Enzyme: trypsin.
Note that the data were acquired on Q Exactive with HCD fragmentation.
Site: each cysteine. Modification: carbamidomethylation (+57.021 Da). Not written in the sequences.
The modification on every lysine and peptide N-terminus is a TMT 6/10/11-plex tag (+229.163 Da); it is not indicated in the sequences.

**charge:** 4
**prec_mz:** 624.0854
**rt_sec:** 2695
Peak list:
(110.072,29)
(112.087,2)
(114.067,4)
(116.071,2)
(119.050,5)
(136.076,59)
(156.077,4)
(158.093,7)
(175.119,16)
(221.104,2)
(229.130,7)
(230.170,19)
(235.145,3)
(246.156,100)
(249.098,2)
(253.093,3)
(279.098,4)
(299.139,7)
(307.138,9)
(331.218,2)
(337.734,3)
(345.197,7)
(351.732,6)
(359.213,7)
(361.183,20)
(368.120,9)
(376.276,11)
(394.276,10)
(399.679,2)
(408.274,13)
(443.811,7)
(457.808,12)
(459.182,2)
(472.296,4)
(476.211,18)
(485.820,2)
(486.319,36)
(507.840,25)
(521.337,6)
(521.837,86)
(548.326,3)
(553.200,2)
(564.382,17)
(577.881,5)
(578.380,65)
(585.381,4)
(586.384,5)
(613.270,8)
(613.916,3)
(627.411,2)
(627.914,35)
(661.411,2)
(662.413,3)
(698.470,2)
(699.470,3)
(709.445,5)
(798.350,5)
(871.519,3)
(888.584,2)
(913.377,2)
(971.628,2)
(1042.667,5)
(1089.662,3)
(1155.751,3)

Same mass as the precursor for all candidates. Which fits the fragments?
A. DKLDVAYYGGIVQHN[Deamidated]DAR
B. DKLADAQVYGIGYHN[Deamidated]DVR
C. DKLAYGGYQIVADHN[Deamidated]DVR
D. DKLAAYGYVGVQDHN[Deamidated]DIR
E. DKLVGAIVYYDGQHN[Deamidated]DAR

Choice E (DKLVGAIVYYDGQHN[Deamidated]DAR). In terms of matched b and y ions, the counts are 9 for A, 4 for B, 4 for C, 4 for D and 21 for E.

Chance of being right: 0.99
Explained peaks: y2 246.16, b6++ 521.84, b7++ 578.38, immonium Y 136.08, b5++ 486.32, b8++ 627.91, immonium H 110.07, y3 361.18, cleaved tag 230.17, y4 476.21, y1 175.12, b3++ 408.27, b4++ 457.81, y5++ 307.14, int HN[Deamidated]D 368.12, y5 613.27, b1 345.20, y1-NH3 158.09, y2-NH3 229.13, b2++ 351.73, y7 798.35, b6 1042.67, b9++ 709.45, int YD 279.10, int HN[Deamidated] 253.09, b7 1155.75, y8 913.38, y7++ 399.68, y4-NH3 459.18, b5 971.63, immonium R-NH3 112.09